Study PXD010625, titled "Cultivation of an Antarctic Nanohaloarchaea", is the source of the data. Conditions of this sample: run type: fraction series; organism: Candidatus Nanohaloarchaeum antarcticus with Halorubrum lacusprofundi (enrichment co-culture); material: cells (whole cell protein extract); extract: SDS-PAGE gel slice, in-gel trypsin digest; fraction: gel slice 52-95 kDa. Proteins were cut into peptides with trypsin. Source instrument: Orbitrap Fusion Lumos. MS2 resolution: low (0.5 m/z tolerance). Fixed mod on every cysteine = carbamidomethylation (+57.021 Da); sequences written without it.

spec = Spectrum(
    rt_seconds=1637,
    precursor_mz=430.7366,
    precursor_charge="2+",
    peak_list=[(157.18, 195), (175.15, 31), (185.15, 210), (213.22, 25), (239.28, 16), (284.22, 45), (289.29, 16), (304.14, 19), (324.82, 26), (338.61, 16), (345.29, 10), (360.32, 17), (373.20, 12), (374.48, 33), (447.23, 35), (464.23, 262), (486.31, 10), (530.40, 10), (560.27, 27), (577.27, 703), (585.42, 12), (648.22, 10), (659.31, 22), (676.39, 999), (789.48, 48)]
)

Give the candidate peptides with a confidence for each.
ALVLCER
Match confidence: 99%

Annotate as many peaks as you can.
y5	676.39
y4	577.27
y3	464.23
b2	185.15
a2 or y1-H2O	157.18
y6	789.48
b3	284.22
y3-NH3	447.23
y1	175.15
y4-NH3	560.27
y5-NH3	659.31
y2	304.14

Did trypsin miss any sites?
No missed sites.

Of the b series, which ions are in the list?
b2 and b3.

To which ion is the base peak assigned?
The signal at m/z 676.39 is annotated y5: the last 5 residues (VLCER), charge 1+.